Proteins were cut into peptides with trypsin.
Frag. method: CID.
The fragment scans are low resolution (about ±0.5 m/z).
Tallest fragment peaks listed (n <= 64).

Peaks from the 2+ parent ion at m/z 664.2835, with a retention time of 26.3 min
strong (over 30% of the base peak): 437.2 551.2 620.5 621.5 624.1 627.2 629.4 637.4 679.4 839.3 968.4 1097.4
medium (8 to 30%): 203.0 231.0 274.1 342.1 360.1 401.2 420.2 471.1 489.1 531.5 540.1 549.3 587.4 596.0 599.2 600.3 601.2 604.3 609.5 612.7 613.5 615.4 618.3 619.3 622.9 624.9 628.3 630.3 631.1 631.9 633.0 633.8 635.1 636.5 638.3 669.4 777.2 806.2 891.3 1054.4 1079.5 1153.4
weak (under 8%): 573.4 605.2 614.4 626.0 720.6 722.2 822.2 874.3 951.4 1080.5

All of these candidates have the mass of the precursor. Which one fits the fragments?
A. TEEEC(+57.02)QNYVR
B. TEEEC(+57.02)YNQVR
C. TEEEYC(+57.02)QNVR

Answer: A
Number of matched b and y ions: 17 for A, 13 for B and 12 for C.

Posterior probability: 0.99
Assigned peaks:
mz,ion
203.0,a2
231.0,b2
274.1,y2
342.1,b3-H2O
360.1,b3
420.2,y3-NH3 or y6++
437.2,y3
471.1,b4-H2O
489.1,b4
549.3,y8++
551.2,y4
679.4,y5
777.2,b6
822.2,y6-NH3
839.3,y6
874.3,b7-NH3
891.3,b7
951.4,y7-NH3
968.4,y7
1054.4,b8
1097.4,y8
1153.4,b9